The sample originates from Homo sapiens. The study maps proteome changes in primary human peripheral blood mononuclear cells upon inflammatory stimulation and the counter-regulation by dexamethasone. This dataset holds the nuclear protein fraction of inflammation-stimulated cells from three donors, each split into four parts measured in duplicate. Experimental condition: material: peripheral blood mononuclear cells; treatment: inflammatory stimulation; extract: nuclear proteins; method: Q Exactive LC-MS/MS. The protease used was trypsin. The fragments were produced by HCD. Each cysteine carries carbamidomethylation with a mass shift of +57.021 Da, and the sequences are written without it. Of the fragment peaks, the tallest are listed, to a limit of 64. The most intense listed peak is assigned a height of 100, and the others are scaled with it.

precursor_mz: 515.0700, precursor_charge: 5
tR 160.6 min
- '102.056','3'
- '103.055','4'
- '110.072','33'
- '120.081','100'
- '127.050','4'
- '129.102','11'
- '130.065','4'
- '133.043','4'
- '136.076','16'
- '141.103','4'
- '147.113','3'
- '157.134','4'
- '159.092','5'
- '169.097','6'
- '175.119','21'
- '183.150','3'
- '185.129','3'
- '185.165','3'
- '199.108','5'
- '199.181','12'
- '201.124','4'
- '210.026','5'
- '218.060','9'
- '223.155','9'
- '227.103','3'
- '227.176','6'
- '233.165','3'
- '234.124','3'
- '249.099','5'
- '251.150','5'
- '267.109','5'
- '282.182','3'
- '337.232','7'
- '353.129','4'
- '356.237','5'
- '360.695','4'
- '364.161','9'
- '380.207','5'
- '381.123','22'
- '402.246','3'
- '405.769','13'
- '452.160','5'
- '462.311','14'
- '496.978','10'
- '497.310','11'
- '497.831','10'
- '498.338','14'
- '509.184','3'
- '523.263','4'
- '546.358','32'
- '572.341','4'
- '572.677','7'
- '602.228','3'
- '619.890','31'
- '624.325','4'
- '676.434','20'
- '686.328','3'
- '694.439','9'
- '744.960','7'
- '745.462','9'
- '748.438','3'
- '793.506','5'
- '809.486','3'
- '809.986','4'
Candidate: CGYAGSNFPEHIFPALVGRPIIR, probability 99%
PTMs: only the fixed ones; Chemical formula: C118H179N33O30S; Calculated monoisotopic mass: 2570.3216 Da; Source protein: Actin-related protein 2 (ACTR2, P61160); Taxon: Homo sapiens; Observed mass: 2570.314 Da; Stretches of unproven order: C1-G2, S6-F8, G18-R19, P20-I22
Explained peaks:
- '102.056','3' (E immonium)
- '103.055','4' (?)
- '110.072','33' (H immonium)
- '120.081','100' (F immonium)
- '127.050','4' (?)
- '129.102','11' (?)
- '130.065','4' (?)
- '133.043','4' (a1)
- '136.076','16' (Y immonium)
- '141.103','4' (internal PA-28)
- '147.113','3' (?)
- '157.134','4' (internal AL-28)
- '159.092','5' (?)
- '169.097','6' (internal PA)
- '175.119','21' (y1)
- '183.150','3' (?)
- '185.129','3' (internal AL)
- '185.165','3' (?)
- '199.108','5' (internal PE-28)
- '199.181','12' (internal II-28)
- '201.124','4' (?)
- '210.026','5' (?)
- '218.060','9' (b2)
- '223.155','9' (internal HI-28)
- '227.103','3' (internal PE)
- '227.176','6' (internal II)
- '233.165','3' (?)
- '234.124','3' (?)
- '249.099','5' (internal EH-18)
- '251.150','5' (internal HI)
- '267.109','5' (internal EH)
- '282.182','3' (internal PAL)
- '337.232','7' (?)
- '353.129','4' (a3)
- '356.237','5' (y6(2+))
- '360.695','4' (?)
- '364.161','9' (internal PEH)
- '380.207','5' (?)
- '381.123','22' (b3)
- '402.246','3' (?)
- '405.769','13' (y7(2+))
- '452.160','5' (b4)
- '462.311','14' (y8(2+))
- '496.978','10' (y13(3+))
- '497.310','11' (y13(3+) iso1)
- '497.831','10' (y9(2+))
- '498.338','14' (y4)
- '509.184','3' (b5)
- '523.263','4' (?)
- '546.358','32' (y10(2+))
- '572.341','4' (y15(3+))
- '572.677','7' (y15(3+) iso1)
- '602.228','3' (b11-17(2+))
- '619.890','31' (y11(2+))
- '624.325','4' (?)
- '676.434','20' (y12(2+))
- '686.328','3' (?)
- '694.439','9' (y6-17)
- '744.960','7' (y13(2+))
- '745.462','9' (y13(2+) iso1)
- '748.438','3' (?)
- '793.506','5' (y7-17)
- '809.486','3' (y14(2+))
- '809.986','4' (y14(2+) iso1)